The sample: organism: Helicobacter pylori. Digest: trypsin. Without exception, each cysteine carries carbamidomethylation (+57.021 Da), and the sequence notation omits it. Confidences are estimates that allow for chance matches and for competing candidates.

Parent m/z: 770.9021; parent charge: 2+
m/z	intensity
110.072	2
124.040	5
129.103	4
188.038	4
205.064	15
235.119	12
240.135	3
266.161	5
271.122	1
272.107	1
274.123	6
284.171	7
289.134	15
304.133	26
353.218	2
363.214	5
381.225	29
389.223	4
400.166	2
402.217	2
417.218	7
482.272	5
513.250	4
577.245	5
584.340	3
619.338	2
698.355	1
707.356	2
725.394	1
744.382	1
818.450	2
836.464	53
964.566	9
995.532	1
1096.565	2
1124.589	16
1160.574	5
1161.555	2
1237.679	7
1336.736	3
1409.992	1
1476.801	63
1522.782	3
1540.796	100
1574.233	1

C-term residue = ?
Lysine, K.

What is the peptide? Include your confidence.
GM[+15.9949]VLCKPGSITPHK
Confidence: confident, 99%
Close rivals: n/a

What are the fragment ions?
ion	m/z
H immonium	110.072
y1-H2O	129.103
b2	205.064
internal PH	235.119
b3-CH4SO	240.135
y2-H2O	266.161
internal LC	274.123
y2	284.171
internal CK	289.134
b3	304.133
b4-CH4SO	353.218
y3-H2O	363.214
y3	381.225
a4	389.223
internal LCK	402.217
b4	417.218
y4	482.272
b5-CH4SO	513.250
b5	577.245
y11++	619.338
y8-H2O	818.450
y8	836.464
y9	964.566
b10-CH4SO	995.532
y10	1124.589
b11	1160.574
y11	1237.679
y12	1336.736
precursor	1540.796

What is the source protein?
Elongation factor Tu (tuf, P56003, Helicobacter pylori), residues 295 to 308.

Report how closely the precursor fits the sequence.
The computed m/z is 770.9024; the error is therefore -0.3 ppm.